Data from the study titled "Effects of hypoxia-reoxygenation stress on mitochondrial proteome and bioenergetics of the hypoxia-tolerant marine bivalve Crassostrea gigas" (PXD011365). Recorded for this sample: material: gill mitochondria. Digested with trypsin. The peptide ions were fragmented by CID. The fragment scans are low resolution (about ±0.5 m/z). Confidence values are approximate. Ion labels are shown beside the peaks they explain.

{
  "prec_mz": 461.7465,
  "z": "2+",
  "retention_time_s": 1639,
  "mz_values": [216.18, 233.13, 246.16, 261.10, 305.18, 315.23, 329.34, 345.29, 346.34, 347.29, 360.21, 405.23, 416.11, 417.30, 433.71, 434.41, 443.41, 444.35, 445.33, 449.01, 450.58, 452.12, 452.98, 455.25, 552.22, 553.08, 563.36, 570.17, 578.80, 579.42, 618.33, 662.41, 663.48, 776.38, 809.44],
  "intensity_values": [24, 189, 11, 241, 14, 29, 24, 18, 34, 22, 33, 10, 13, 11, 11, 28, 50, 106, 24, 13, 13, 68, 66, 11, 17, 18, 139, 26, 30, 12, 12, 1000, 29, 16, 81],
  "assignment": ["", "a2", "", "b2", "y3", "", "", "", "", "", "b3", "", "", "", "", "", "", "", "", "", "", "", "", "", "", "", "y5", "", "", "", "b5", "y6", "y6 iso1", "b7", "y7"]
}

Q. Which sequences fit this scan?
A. IFVEEGTK
Match confidence: high

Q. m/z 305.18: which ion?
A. Assignment for m/z 305.18: y3, i.e. the last 3 residues (GTK), charge 1+.